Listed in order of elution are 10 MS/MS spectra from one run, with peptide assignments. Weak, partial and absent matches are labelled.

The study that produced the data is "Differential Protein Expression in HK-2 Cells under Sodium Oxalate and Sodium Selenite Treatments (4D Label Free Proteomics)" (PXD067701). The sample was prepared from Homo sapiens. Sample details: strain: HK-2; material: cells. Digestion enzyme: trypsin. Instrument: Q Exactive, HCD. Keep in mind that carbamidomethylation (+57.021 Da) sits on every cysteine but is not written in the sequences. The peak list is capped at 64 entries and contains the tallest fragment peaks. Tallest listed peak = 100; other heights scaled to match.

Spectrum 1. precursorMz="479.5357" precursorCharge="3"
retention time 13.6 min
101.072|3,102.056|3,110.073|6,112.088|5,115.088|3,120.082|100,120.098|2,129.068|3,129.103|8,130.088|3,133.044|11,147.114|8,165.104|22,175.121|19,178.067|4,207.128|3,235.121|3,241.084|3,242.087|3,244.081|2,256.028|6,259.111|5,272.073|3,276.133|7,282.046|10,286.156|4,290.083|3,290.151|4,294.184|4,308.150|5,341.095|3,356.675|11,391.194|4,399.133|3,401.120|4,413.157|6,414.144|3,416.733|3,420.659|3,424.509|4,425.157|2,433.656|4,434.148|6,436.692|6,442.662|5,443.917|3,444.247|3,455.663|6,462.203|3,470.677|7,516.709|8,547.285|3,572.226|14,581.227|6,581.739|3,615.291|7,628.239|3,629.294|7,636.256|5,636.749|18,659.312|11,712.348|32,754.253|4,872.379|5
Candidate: FQECCPHSTDR - 99%
Bond coverage: 8 of 10; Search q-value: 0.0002; Cleavage: one end was not made by the enzyme
Identified fragments:
120.082,Imm-F
712.348,y6
175.121,y1
636.749,y10-NH3++
572.226,y9-H2O++
356.675,y6++
133.044,Imm-C(cam)
516.709,y8++
615.291,y5
276.133,b2
110.073,Imm-H
581.227,y9++
436.692,y7++
872.379,y7
308.150,y5++
636.256,y10-H2O++
112.088,Imm-R-NH3
259.111,b2-NH3
290.151,y2
391.194,y3
290.083,int(EC)
207.128,int(PH-CO)
235.121,int(PH)
272.073,int(EC-H2O)
102.056,Imm-E
101.072,Imm-Q

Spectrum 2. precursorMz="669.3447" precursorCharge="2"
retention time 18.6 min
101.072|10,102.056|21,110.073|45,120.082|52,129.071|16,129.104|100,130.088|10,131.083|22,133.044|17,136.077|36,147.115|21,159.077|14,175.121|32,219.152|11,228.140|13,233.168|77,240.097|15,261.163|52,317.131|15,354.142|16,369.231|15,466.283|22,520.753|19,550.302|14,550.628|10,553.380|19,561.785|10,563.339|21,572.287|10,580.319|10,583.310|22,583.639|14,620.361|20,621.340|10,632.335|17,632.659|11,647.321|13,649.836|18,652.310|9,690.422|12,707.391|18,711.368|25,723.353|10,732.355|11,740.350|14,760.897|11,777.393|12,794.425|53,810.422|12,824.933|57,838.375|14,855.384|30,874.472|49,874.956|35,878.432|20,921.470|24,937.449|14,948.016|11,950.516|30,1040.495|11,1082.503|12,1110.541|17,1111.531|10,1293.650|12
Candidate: GAVCGVSSGPPPPR - 99%
Bond coverage: 9 of 13; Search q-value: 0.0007; Cleavage: one end was not made by the enzyme
Identified fragments:
794.425,y8
175.121,y1
950.516,y10
466.283,y4
563.339,y5
620.361,y6
707.391,y7
133.044,Imm-C(cam)
1110.541,y11
369.231,y3
228.140,b3
777.393,y8-NH3
101.072,a2

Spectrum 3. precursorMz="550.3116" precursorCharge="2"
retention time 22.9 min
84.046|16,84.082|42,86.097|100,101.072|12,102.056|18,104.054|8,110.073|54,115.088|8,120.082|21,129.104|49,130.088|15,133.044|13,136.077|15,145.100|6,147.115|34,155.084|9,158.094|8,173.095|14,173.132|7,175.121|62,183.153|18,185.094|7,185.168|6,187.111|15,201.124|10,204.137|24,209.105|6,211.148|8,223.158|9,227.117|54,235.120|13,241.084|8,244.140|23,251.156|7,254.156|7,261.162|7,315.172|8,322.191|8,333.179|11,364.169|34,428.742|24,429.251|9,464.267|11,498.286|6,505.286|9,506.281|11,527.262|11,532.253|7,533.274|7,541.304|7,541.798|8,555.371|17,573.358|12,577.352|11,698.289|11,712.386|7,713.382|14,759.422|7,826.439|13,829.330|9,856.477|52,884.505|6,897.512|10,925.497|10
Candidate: SRPGEWLVR - 95%
Bond coverage: 4 of 8; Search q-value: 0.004; Cleavage: one end was not made by the enzyme
Identified fragments:
86.097,Imm-L/I
175.121,y1
227.117,b2-NH3
856.477,y7
428.742,y7++
244.140,b2
102.056,Imm-E
84.046,Imm-E-H2O
573.358,y4
527.262,b5
925.497,b8
158.094,y1-NH3
541.798,precursor-NH3++
759.422,y6
541.304,precursor-H2O++

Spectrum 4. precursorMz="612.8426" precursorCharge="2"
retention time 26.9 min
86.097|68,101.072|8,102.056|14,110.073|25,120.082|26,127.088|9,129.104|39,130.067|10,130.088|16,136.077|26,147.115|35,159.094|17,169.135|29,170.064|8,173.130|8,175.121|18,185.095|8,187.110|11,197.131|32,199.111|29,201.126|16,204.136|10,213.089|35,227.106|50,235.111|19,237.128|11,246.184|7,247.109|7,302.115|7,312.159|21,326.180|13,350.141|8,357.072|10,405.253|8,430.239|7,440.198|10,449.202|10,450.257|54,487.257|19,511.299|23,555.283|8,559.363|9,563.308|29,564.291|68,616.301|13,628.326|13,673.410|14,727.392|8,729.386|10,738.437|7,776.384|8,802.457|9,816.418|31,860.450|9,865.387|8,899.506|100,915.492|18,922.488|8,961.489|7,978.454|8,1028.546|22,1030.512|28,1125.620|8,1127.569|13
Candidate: VPEPENSALLR - 99%
Bond coverage: 7 of 10; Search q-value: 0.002; Cleavage: one end was not made by the enzyme
Identified fragments:
899.506,y8
86.097,Imm-L/I
450.257,y8++
197.131,b2
169.135,a2
563.308,y10++
1028.546,y9
175.121,y1
102.056,Imm-E
673.410,y6
559.363,y5
802.457,y7

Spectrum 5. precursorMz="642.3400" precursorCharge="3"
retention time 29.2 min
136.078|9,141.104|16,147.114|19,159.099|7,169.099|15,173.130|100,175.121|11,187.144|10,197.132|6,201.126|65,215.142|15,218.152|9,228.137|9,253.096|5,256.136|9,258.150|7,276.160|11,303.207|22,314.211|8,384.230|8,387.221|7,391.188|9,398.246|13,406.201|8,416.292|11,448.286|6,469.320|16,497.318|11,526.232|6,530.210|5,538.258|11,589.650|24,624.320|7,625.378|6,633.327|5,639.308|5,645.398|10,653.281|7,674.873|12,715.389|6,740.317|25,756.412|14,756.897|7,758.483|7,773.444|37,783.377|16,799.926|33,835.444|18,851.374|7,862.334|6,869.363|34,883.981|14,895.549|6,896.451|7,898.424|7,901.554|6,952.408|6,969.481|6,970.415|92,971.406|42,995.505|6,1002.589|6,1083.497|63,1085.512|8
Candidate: SAPASYGSTTTKPMGLLSR - 90%
Bond coverage: 8 of 18; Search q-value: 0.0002; Cleavage: one end was not made by the enzyme
Identified fragments:
773.444,y7
799.926,y15++
589.650,y17+++
835.444,y16++
883.981,y17++
756.412,y14++
674.873,y13++
175.121,y1
136.078,Imm-Y
228.137,a3
256.136,b3
387.221,y7++
1002.589,y9

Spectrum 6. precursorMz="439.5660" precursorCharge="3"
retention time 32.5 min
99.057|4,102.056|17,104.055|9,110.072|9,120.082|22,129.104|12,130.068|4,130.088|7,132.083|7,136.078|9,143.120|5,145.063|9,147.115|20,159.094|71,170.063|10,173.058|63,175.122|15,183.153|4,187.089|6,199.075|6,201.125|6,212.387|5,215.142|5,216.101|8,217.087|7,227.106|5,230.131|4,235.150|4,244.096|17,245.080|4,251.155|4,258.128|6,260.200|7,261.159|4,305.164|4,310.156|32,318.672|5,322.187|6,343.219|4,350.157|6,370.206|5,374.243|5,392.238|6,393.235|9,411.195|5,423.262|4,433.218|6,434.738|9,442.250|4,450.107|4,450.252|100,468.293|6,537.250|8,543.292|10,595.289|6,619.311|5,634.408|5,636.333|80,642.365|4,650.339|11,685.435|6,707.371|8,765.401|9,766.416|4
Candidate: WYVPEVTGTHK - 85%; else other - 15%
Bond coverage: 6 of 10; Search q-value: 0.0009; Cleavage: one end was not made by the enzyme
Identified fragments:
159.094,Imm-W
147.115,y1
102.056,Imm-E
129.104,y1-H2O
543.292,y5
110.072,Imm-H
136.078,Imm-Y
434.738,y8++
130.088,y1-NH3
350.157,b2
642.365,y6
442.250,y4

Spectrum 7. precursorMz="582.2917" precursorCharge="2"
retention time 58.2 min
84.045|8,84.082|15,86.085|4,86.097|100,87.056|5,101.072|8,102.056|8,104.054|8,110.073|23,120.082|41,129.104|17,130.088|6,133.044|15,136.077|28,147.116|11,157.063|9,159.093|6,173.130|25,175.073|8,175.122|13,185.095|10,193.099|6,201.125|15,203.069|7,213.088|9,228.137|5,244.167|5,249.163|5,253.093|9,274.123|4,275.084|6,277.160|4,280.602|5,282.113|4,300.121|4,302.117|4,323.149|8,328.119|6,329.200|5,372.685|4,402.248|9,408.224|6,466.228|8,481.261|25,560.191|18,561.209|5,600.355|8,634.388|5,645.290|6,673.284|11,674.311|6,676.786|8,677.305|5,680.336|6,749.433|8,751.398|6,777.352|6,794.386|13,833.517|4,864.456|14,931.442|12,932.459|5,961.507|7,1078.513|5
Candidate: SDPDDLLNFK - 99%
Bond coverage: 6 of 9; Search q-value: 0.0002; Cleavage: one end was not made by the enzyme
Identified fragments:
86.097,Imm-L/I
120.082,Imm-F
481.261,y8++
129.104,y1-H2O
84.082,Imm-K-NH3
864.456,y7
147.116,y1
749.433,y6
175.073,a2
961.507,y8
203.069,b2
130.088,y1-NH3
328.119,int(DPD)
408.224,y3
87.056,Imm-N
634.388,y5
282.113,b3-H2O
277.160,y2-NH3
300.121,b3

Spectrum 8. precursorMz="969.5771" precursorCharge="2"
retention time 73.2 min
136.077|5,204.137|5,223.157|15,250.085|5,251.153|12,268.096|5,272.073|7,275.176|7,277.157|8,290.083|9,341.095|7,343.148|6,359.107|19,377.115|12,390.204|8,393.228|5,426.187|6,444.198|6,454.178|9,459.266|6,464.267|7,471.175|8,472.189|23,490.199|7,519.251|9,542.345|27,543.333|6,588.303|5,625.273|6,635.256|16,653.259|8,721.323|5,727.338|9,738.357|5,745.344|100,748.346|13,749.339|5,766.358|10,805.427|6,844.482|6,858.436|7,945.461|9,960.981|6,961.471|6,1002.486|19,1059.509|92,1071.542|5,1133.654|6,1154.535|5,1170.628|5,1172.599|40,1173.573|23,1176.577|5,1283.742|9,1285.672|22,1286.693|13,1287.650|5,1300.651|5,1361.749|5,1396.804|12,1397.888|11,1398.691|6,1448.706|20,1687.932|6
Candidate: HIAAAIEVHEVLLPGLQK - 45%; else other - 55%
Identified fragments:
223.157,a2
1396.804,b13
251.153,b2
1283.742,b12
275.176,y2
464.267,b5
844.482,y16++
1133.654,y10
1170.628,b11
393.228,b4
1071.542,b10

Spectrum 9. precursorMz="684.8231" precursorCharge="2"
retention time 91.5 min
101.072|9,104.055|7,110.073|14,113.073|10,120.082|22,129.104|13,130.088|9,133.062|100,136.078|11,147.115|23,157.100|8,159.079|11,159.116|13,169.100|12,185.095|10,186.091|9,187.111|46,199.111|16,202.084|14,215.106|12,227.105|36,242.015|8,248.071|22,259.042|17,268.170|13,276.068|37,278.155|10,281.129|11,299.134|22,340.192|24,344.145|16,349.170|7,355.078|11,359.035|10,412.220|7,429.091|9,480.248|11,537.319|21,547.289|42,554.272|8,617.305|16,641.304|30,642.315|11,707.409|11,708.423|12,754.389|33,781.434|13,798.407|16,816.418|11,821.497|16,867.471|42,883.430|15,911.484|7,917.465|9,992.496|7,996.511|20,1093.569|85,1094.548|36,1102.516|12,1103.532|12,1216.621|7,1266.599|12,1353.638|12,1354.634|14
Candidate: DCPELISEFMK - 99%
Bond coverage: 8 of 10; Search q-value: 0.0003; Cleavage: one end was not made by the enzyme
Identified fragments:
1093.569,y9
547.289,y9++
867.471,y7
276.068,b2
754.389,y6
641.304,y5
340.192,int(PEL)
147.115,y1
120.082,Imm-F
248.071,a2
996.511,y8
129.104,y1-H2O
278.155,y2
130.088,y1-NH3
554.272,y4
104.055,Imm-M

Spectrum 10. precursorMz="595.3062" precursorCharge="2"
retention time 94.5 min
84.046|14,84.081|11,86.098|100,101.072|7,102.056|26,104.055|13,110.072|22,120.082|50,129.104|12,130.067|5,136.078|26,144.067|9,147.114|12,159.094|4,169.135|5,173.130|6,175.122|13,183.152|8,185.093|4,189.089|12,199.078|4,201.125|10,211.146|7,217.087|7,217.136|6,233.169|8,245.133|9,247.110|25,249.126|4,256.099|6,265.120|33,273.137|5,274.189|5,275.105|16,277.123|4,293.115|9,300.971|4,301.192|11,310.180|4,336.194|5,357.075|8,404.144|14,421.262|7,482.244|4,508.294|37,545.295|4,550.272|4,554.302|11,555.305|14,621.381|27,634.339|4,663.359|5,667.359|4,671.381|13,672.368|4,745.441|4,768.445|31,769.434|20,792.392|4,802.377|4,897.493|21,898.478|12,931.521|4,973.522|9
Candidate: EYEFLSFVR - 99%
Bond coverage: 7 of 8; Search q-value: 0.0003; Cleavage: one end was not made by the enzyme
Identified fragments:
86.098,Imm-L/I
120.082,Imm-F
508.294,y4
265.120,a2
768.445,y6
621.381,y5
136.078,Imm-Y
102.056,a1
897.493,y7
275.105,b2-H2O
404.144,b3-H2O
84.046,Imm-E-H2O
175.122,y1
201.125,int(LS)
293.115,b2
421.262,y3
173.130,int(LS-CO)
274.189,y2
249.126,int(EF-CO)
277.123,int(EF)